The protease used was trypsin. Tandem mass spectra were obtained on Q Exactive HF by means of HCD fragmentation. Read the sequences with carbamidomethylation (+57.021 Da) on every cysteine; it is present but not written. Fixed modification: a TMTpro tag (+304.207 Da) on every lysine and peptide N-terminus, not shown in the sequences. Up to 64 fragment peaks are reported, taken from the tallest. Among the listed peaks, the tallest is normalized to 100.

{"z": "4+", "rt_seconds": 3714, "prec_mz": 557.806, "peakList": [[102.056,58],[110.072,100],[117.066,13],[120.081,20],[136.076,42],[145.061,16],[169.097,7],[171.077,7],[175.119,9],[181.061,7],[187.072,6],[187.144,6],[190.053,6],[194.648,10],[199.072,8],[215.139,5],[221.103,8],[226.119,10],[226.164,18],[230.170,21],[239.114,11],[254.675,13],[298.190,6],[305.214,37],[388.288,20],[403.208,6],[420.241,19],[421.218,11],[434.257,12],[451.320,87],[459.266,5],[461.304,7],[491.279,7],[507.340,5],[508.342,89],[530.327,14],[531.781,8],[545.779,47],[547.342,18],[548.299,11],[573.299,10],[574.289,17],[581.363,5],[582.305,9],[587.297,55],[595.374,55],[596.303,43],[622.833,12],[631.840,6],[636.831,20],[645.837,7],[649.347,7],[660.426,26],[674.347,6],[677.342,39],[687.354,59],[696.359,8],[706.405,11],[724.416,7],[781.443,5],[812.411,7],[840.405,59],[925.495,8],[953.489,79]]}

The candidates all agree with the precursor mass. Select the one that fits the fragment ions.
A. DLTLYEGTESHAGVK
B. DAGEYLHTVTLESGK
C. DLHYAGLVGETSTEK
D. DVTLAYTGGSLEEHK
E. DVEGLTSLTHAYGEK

(B)

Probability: 0.99
Peak annotations: 102.06 is imm E, 110.07 is imm H, 117.07 is internal-SG-CO, 136.08 is imm Y, 145.06 is internal-SG, 187.07 is internal-GE, 187.14 is internal-TL-CO, 215.14 is internal-TL, 221.10 is internal-HT-H2O, 226.16 is y1++, 239.11 is internal-HT, 254.68 is y2++, 298.19 is y3++, 305.21 is whole tag, 420.24 is b1, 451.32 is y1, 491.28 is b2, 508.34 is y2, 545.78 is b7++, 548.30 is b3, 587.30 is b8-H2O++, 595.37 is y3, 596.30 is b8++, 636.83 is b9-H2O++, 645.84 is b9++, 649.35 is a4, 677.34 is b4, 687.35 is b10-H2O++, 696.36 is b10++, 706.41 is y4-H2O, 724.42 is y4, 812.41 is a5, 840.41 is b5, 925.50 is a6, 953.49 is b6